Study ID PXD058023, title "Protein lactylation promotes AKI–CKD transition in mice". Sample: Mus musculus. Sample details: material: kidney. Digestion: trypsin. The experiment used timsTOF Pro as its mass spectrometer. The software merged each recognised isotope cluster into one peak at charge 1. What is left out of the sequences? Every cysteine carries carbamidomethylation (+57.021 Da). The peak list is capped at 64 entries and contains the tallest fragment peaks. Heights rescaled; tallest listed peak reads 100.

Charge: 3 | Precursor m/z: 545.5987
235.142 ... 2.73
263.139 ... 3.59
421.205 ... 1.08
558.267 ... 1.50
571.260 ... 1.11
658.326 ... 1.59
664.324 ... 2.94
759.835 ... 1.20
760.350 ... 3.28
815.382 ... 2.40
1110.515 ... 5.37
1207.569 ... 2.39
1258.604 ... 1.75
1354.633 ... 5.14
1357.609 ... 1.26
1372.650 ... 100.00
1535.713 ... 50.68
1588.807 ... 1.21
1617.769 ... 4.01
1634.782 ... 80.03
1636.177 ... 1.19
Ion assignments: y(5) (571.260); y(7) (815.382); y(9)++ (558.267); y(11)++ (658.326); y(13) (1535.713); b(2) (263.139); b(4) (421.205); b(11) (1258.604); b(12) (1372.650); y(13)-NH3++ (759.835); b(12)-H2O (1354.633); a(2) (235.142); p (1634.782)
Candidate peptides:
1) VYGTVYHMIHGNPF [99%]
Modifications: none
Elemental formula: C77H107N19O19S
Precursor error: +1.9 ppm
Share of listed intensity explained: 92%
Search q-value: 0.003
From protein: Glycine N-acyltransferase (Glyat, Q91XE0)
Organism: Mus musculus
Neutral mass: 1633.774 Da
Residues whose order the peaks leave open: Y6-H7, M8-I9, H10-G11, P13-F14